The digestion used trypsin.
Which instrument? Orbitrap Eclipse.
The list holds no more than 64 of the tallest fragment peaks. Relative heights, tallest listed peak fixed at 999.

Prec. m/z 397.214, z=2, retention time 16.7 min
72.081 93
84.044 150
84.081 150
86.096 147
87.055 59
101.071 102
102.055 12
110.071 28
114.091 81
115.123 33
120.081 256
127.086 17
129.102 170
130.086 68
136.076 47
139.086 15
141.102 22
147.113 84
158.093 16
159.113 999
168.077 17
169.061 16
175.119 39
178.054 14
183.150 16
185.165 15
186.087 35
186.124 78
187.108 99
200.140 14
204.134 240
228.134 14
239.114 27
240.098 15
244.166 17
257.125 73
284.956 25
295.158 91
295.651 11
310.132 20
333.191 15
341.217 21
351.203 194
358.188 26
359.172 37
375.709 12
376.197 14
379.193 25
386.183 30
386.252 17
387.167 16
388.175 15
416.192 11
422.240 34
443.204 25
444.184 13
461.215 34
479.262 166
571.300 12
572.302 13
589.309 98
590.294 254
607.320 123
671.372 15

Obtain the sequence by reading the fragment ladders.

Neutral mass 792.413 Da (precursor m/z 397.214, 2+).

Take water plus a proton (19.018) as the start and read the y series from the C-terminus:
y1 147.113: +128.095 = K
y2 204.134: +57.021 = G
y3 351.203: +147.069 = F
y4 422.240: +71.037 = A
y5 479.262: +57.022 = G
y6 607.320: +128.058 = Q
Intact peptide (MH+) less the final y ion: 186.10 = possibly S + V

Stepping through the b ions from the N-terminus, beginning from a proton (1.007):
b2 187.108: +186.101 = possibly S + V
b ion 590.294: +403.186 = residues left unassigned
Gap from the last b ion to MH+ - H2O: 185.12 = possibly G + K

The steps fix [186.101 Da]QGAFGK, where a mass stands for residues that they leave open.

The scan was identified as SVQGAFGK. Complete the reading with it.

- SV: calculated 186.100, observed 186.101
The peptide's calculated mass is 792.413 Da.

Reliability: near certain, 99%
Peak identities: 147.113 = y1+ +K, 204.134 = y2+ +G, 351.203 = y3+ +F, 422.240 = y4+ +A, 479.262 = y5+ +G, 607.320 = y6+ +Q, 187.108 = b2+ +SV, 590.294 = b6+, 129.102 = y1-H2O+, 130.086 = y1-NH3+, 186.124 = y2-H2O+, 333.191 = y3-H2O+, 295.651 = y6-NH3++, 159.113 = a2+, 158.093 = QG-CO internal, 186.087 = QG internal, 200.140 = VQ-CO internal, 228.134 = VQ internal, 257.125 = QGA internal, 72.081 = imm. V, 84.044 = imm. Q-NH3, 84.081 = imm. K-NH3, 101.071 = imm. Q, 120.081 = imm. F